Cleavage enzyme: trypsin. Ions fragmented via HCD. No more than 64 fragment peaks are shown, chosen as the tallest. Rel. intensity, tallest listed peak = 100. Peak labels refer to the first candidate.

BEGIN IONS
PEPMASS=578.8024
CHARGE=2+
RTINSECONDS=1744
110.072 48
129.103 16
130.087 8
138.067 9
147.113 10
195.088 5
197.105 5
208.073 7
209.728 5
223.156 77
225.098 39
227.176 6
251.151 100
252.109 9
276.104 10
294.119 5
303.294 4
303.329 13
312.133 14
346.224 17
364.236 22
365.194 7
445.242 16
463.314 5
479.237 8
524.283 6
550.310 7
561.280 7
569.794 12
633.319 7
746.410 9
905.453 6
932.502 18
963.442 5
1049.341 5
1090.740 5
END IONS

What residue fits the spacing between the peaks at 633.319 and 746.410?
The two peaks differ by 113.091; this matches leucine or isoleucine (L/I), residue mass 113.084.

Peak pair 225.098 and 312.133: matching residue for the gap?
Spacing 87.035 -> serine (S), residue mass 87.032.

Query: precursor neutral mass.
1155.590 Da, from (m/z − 1.00728) × 2.

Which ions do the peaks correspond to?
147.113: y1 +K | 445.242: y4 +PSN | 633.319: y6 +ST | 746.410: y7 +L | 932.502: y9 +SV | 225.098: b2 +SH | 312.133: b3 +S | 524.283: b5 +VL | 129.103: y1-H2O | 130.087: y1-NH3 | 365.194: y7-NH3++ | 294.119: b3-H2O | 197.105: a2 | 569.794: precursor-H2O++ | 110.072: immonium H

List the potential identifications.
SHSVLSTPSNK (prob. 0.99)